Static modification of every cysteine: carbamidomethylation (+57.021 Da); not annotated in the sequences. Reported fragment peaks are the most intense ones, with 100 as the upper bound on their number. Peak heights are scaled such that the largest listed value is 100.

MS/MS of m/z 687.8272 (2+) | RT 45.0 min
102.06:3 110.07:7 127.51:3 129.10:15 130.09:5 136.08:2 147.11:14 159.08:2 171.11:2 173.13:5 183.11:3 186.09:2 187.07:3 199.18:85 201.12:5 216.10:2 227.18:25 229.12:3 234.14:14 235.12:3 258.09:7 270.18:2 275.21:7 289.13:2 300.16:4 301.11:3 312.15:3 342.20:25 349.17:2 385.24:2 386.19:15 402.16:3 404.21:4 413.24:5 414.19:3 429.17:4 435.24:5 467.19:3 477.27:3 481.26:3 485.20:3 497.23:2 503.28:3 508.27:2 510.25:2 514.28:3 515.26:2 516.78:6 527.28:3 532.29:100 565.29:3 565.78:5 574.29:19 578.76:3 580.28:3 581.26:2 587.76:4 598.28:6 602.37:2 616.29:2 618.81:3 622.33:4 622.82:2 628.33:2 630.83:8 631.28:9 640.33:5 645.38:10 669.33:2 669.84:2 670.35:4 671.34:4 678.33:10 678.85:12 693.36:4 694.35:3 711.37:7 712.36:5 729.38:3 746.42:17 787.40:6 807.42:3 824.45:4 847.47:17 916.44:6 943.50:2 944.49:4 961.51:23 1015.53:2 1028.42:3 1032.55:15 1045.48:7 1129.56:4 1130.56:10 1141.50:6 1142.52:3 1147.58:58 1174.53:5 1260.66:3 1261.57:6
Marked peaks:
| m/z | ion |
|---|---|
| 147.11 | y1 +K |
| 234.14 | y2 +S |
| 349.17 | y3 +D |
| 477.27 | y4 +K |
| 640.33 | y5 +Y |
| 787.40 | y6 +F |
| 916.44 | y7 +E |
| 1045.48 | y8 +E |
| 1174.53 | y9 +E |
| 587.76 | y9++ |
| 1261.57 | y10 +S |
| 631.28 | y10++ |
| 201.12 | b2 +LS |
| 1141.50 | b9 |
| 129.10 | y1-H2O |
| 130.09 | y1-NH3 |
| 578.76 | y9-H2O++ |
| 183.11 | b2-H2O |
| 312.15 | b3-H2O |
| 173.13 | a2 |
| 102.06 | immonium E |
| 136.08 | immonium Y |
Best match: LSEEEFYKDSK
P(correct): 0.90
Other candidates: none close
Modifications: none | Chemical formula: C61H91N13O23 | Mass error: +3.5 ppm | Backbone bonds with an ion: 10 of 10 | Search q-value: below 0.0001 | Residues the ladder does not order: none
Another precursor seems to contribute: LIDANTTIPCKK [z=2] - b2 227.18, y2 275.21, b3 342.20, b4 413.24, y3 435.24, b5 527.28, y4 532.29, b6 628.33, y5 645.38, b7 729.38, y6 746.42, y7 847.47, y8 961.51, y9 1032.55, y10 1147.58, y11 1260.66

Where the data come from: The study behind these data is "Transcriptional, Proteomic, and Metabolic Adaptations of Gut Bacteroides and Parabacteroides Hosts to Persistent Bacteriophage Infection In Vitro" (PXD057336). The digesting enzyme was trypsin. Which instrument and fragmentation? Orbitrap Exploris 480 and HCD.